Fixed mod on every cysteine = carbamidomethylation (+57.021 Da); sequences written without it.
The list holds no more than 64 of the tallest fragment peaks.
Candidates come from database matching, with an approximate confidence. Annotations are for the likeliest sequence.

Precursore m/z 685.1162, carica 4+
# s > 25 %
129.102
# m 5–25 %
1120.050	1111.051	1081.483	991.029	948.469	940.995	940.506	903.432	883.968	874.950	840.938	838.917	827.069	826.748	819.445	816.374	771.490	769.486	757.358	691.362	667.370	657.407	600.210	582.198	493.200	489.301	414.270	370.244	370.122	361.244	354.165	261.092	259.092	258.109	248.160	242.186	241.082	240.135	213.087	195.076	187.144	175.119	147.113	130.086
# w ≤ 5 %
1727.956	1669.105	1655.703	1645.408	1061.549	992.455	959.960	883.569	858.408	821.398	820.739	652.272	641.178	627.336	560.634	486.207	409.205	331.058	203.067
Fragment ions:
m/z 147.11: y1
m/z 248.16: y2
m/z 361.24: y3
m/z 489.30: y4
m/z 691.36: y6
m/z 819.45: y7
m/z 560.63: y14^3
m/z 883.97: y15^2
m/z 940.51: y16^2
m/z 627.34: y16^3
m/z 991.03: y17^2
m/z 242.19: b2
m/z 370.24: b3
m/z 757.36: b6
m/z 858.41: b7
m/z 838.92: b14^2
m/z 129.10: y1-H2O
m/z 130.09: y1-NH3
m/z 874.95: y15-H2O^2
m/z 1111.05: y19-H2O^2
Proposed peptide: LKQEEETLSFIRDSLEKSDQLTK, 99%
PTMs: none
Matched intensity: 53%
Bond coverage: 13 of 22
Source protein: Exocyst complex component 7 (EXOC7, Q9UPT5)
Organism: Homo sapiens
Precursor neutral mass: 2736.436 Da
Order not shown by the fragments: L1-K2, F10-S14, L15-E16, S18-D19

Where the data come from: Origin (species): Homo sapiens. Experimental condition: clinical group: histologically normal; time: fetal; material: liver; extract: basic reversed-phase peptide fractionation; method: basic reversed-phase fractionation, LTQ Orbitrap Elite; fraction: 33. The digestion used trypsin. Peptide fragmentation: HCD.